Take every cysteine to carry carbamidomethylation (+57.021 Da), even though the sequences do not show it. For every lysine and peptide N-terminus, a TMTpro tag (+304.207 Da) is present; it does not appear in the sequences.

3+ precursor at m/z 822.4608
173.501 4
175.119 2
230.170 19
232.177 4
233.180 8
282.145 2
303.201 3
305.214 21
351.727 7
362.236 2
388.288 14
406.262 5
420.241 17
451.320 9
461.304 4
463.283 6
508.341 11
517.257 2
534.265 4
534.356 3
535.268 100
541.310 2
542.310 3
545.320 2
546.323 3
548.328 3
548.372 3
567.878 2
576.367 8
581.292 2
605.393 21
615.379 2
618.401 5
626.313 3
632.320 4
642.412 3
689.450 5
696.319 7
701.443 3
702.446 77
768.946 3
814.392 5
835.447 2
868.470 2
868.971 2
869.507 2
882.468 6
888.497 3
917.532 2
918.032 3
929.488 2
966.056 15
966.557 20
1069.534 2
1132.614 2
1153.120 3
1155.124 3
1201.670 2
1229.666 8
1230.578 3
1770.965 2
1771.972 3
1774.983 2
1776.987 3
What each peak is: int PPS = 282.145, y3^2 = 303.201, cleaved tag = 305.214, y4^2 = 351.727, b1 = 420.241, y1 = 451.320, y2 = 508.341, b2-H2O = 517.257, int TK = 534.356, b2 = 535.268, y5^2 = 567.878, int PPSLGE = 581.292, y3 = 605.393, y6^2 = 618.401, b3 = 632.320, y4 = 702.446, y9^2 = 768.946, b11^2 = 882.468, y12^2 = 917.532, y12^2 iso1 = 918.032, b6 = 929.488, y13^2 = 966.056, y13^2 iso1 = 966.557, b9 = 1230.578
Rank 1: DDPPSLGEDTKPPGK
How sure: firm
PTMs: only the fixed ones; Chemical formula: C90[13C]21H180N20[15N]6O35; Calculated mass: 2464.3631 Da; Cleavages seen: 10 of 14; Protein: Consortin, connexin sorting protein (Cnst, A0A8I5ZKG8); Residues: 175-189; Species: Rattus norvegicus; Precursor neutral mass: 2464.361 Da; Residues whose order the peaks leave open: P4-L6, G7-D9

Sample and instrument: The origin of the sample is Rattus norvegicus. Recorded for this sample: material: whole brain. The proteins underwent trypsin digestion. MS2 spectra: HCD, acquired on Orbitrap Fusion.